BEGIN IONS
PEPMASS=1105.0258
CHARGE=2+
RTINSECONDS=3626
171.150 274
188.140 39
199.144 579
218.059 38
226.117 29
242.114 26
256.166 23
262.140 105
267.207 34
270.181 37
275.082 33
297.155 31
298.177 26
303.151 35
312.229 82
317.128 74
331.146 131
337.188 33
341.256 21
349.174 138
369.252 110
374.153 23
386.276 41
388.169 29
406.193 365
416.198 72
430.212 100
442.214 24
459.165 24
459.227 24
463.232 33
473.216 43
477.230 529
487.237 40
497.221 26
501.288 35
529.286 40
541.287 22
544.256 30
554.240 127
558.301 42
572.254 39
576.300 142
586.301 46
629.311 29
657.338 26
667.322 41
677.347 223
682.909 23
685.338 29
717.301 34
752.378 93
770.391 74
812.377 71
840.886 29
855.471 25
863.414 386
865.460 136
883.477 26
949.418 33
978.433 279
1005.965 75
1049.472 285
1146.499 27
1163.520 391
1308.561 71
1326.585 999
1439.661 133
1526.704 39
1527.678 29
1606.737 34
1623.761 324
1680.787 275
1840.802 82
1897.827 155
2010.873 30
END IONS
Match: VVIGC[+57.0215]GPSIYNADGETVAGSDK
P(correct): 0.99
PTMs: carbamidomethylation on C5 | Intensity explained: 86% | Cleavages seen: 18 of 21 | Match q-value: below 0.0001 | Source protein: DUF2853 family protein (Pden_2684, A1B5H7) | Neutral mass: 2208.037 Da
Assignments: a2+ 171.150 | b2+ 199.144 | internal GC[+57.0215] 218.059 | internal GPS 242.114 | y2+ 262.140 | internal VIG 270.181 | internal GC[+57.0215]G 275.082 | internal PSI 298.177 | b3+ 312.229 | internal IGC[+57.0215] 331.146 | a4+ 341.256 | y3+ 349.174 | b4+ 369.252 | internal IGC[+57.0215]G 388.169 | y4+ 406.193 | internal VIGC[+57.0215] 430.212 | y5-H2O+ 459.227 | y5+ 477.230 | a5+ 501.288 | b5+ 529.286 | y6+ 576.300 | b6+ 586.301 | y7+ 677.347 | b8-H2O+ 752.378 | b8+ 770.391 | y16++ 812.377 | y17++ 840.886 | y9+ 863.414 | b9-H2O+ 865.460 | b9+ 883.477 | y19++ 949.418 | y10+ 978.433 | y20++ 1005.965 | y11+ 1049.472 | y12-NH3+ 1146.499 | y12+ 1163.520 | y13-H2O+ 1308.561 | y13+ 1326.585 | y14+ 1439.661 | y15+ 1526.704 | y16-NH3+ 1606.737 | y16+ 1623.761 | y17+ 1680.787 | y18+ 1840.802 | y19+ 1897.827

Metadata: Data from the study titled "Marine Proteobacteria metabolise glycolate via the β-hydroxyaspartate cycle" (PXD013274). The origin of the sample is Paracoccus denitrificans PD1222. Recorded for this sample: strain: PD1222; material: cells; time: mid-exponential phase; extract: SDS lysate, tryptic peptides (SP3). Protein digestion was performed with trypsin. Mass spectrometer used: Q Exactive.